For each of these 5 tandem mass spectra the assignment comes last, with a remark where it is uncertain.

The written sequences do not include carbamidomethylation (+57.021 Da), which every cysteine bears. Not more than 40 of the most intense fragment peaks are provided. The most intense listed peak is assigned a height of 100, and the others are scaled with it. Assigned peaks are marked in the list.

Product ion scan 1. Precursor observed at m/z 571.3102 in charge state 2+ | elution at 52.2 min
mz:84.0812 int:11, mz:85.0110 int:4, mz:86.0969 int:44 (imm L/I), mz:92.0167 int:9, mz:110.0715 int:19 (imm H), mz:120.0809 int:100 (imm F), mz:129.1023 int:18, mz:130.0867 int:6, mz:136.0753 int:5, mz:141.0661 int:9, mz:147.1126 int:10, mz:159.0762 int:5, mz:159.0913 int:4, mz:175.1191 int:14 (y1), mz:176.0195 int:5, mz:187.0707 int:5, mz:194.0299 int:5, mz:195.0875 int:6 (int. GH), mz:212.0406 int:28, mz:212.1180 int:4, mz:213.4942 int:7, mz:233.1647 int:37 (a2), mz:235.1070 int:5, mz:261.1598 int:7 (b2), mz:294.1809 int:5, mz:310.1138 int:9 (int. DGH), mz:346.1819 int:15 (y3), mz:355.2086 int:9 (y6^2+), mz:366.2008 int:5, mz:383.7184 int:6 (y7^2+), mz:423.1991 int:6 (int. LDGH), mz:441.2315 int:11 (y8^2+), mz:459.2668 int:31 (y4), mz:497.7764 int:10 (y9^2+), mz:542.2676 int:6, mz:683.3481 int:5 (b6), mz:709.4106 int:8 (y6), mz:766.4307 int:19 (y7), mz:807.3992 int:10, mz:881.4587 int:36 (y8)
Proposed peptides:
  FLDGHLLGNR (confidence 75%)

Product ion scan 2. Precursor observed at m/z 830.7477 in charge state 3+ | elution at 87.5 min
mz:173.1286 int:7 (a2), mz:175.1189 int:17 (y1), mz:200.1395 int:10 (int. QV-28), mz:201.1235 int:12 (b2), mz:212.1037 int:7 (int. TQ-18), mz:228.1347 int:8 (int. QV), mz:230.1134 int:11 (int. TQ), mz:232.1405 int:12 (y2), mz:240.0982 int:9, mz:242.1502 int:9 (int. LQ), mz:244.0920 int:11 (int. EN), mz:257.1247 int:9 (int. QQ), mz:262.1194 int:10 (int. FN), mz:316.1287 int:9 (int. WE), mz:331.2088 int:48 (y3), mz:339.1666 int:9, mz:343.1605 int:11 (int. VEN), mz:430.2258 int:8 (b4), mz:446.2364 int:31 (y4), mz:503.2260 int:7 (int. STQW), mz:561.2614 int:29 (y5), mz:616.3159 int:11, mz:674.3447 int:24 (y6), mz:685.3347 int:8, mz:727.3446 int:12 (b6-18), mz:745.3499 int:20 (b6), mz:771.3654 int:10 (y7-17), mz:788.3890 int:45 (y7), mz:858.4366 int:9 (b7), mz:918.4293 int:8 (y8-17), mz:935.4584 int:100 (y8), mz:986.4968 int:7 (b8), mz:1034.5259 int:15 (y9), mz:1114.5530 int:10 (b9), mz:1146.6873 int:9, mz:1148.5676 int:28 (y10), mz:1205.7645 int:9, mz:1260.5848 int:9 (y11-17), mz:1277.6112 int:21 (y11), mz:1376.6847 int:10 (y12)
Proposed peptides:
  ISTQWELQQVENVFNIDDVGR (confidence 75%)

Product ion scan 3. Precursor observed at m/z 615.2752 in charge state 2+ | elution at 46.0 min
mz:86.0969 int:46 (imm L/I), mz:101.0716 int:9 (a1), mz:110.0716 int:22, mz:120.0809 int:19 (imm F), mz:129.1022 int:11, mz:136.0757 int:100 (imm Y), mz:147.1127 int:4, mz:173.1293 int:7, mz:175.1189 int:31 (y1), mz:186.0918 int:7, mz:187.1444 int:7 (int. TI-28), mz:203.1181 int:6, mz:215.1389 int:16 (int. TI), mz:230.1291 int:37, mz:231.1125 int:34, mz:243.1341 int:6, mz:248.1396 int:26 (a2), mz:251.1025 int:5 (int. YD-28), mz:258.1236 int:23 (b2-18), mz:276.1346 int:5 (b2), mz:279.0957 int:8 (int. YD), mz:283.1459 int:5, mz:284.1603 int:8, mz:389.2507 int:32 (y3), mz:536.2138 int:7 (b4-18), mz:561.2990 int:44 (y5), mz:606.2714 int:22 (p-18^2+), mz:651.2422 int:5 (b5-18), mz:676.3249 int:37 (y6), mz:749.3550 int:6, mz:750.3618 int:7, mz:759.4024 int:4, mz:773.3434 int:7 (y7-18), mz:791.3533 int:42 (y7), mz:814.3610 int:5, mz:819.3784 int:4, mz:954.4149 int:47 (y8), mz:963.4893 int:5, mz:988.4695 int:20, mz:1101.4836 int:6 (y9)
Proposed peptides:
  QFYDDGDTIR (confidence 75%)

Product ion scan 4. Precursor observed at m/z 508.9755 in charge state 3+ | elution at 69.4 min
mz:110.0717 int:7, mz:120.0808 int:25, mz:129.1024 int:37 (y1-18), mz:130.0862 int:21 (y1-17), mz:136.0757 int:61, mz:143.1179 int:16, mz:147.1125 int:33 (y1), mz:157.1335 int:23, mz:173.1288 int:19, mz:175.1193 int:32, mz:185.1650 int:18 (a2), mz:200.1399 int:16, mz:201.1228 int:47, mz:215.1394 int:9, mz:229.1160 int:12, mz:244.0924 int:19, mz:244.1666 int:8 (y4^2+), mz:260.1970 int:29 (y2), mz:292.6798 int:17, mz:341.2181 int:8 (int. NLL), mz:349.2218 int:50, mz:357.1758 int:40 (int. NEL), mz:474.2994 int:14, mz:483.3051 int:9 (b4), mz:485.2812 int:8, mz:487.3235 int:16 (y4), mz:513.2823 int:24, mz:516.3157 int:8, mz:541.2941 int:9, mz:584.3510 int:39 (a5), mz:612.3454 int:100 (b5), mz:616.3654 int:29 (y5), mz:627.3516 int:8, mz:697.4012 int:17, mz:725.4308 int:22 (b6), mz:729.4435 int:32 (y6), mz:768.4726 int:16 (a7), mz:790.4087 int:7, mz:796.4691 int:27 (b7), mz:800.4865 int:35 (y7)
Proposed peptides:
  VLRNELALENLLK (confidence 75%)

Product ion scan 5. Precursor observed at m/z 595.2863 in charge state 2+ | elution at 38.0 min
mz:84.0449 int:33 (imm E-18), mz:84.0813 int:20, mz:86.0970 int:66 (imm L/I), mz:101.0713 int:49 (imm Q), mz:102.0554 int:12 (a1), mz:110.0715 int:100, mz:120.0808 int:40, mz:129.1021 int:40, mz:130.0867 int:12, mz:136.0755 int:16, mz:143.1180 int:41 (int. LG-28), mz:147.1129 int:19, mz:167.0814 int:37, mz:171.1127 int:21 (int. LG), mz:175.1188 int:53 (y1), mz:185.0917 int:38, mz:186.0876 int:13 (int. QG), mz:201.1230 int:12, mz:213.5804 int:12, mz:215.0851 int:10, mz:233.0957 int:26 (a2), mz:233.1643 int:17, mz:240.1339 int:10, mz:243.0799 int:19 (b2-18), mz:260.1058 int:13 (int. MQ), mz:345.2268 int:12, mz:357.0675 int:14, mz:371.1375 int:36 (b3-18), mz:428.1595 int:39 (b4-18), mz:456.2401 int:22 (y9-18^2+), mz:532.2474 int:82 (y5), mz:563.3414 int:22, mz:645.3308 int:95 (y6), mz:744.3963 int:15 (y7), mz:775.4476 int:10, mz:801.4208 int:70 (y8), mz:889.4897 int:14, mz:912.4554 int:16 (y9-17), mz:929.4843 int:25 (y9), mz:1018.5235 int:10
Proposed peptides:
  EMQGVLGEGNR (confidence 75%)

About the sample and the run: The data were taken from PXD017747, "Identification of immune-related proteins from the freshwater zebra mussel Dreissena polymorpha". The sample under study is from Dreissena polymorpha. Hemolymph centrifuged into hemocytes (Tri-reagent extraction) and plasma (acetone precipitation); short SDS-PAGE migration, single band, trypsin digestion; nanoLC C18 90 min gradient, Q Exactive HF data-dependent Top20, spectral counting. Protease used: trypsin. Source instrument: Q Exactive HF.